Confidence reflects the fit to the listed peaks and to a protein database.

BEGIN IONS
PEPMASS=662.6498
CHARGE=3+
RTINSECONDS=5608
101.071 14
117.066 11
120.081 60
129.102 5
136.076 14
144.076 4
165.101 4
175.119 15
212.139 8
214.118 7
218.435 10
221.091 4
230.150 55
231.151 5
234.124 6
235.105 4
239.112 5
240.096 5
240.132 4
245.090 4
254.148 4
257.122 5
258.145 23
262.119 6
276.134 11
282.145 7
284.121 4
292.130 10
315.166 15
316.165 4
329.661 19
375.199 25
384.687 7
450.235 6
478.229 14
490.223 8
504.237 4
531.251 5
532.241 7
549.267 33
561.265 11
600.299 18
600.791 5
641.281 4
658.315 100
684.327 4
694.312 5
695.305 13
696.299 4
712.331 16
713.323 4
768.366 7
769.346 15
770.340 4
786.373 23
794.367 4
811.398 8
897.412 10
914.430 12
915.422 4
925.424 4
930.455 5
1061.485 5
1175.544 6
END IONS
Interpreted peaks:
101.071  imm(Q)
117.066  a1
120.081  imm(F)
136.076  imm(Y)
175.119  y1
214.118  int. VN
221.091  int. GY
230.150  a2
234.124  int. NF-CO
240.132  b2-H2O
257.122  int. QQ
258.145  b2
262.119  int. NF
276.134  int. FQ
284.121  int. PAD
292.130  int. GYA
315.166  b3
329.661  y6 2+
375.199  y3
384.687  y7-H2O 2+
450.235  a4
478.229  b4
490.223  y4
531.251  y9 2+
549.267  b5
561.265  y5
658.315  y6
712.331  b6
768.366  y7-H2O
769.346  y7-NH3
786.373  y7
811.398  b7
897.412  y8-NH3
914.430  y8
1175.544  y10
Rank 1: [+57.0215]-SLGYAYVNFQQPADAER
Certainty: 0.70
Observed mass: 1984.928 Da

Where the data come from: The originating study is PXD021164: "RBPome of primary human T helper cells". The material is from Homo sapiens. The study maps RNA-binding proteins (the RBPome) of primary T helper cells by UV crosslinking followed by oligo-dT RNA interactome capture and orthogonal organic phase separation. This human RNA interactome capture subset compares UV-crosslinked with non-crosslinked CD4+ T cell blasts cultured under TH0 conditions from separate donors, plus one induced regulatory T cell sample. Sample details: material: induced regulatory CD4+ T cells; treatment: UV crosslinking; extract: oligo-dT RNA interactome capture eluate, RNase treated. The digesting enzyme was trypsin. Spectra from Q Exactive HF, fragmentation method HCD.